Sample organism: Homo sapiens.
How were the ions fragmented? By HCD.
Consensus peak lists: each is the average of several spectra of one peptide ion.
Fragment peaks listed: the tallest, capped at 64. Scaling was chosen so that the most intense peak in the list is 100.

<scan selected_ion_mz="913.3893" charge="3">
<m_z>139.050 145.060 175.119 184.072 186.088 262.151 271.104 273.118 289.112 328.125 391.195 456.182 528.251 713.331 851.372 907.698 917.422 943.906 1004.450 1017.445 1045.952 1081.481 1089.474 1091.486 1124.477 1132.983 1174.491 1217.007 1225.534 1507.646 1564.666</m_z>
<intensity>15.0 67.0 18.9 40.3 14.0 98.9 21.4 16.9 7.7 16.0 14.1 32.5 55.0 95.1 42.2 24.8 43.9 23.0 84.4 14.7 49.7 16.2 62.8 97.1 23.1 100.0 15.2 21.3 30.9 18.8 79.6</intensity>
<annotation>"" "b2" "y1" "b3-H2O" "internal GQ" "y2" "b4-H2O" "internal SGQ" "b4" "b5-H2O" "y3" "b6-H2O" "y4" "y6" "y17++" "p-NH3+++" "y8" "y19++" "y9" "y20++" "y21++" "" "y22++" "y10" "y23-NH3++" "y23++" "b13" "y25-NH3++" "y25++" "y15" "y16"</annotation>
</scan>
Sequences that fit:
  GSGSGQSSGFGQHGSGSGQSSGFGQHESR	almost certain
Molecular formula: C108H160N40O45 | Calculated monoisotopic mass: 2737.1461 Da | Bond coverage: 18 of 28 | Protein match: Filaggrin-2 (FLG2, Q5D862) | Stretches of unproven order: G1-S2, G3-S4, G5-Q6, G11-Q12, S15-Q19, G22-F23, G24-Q25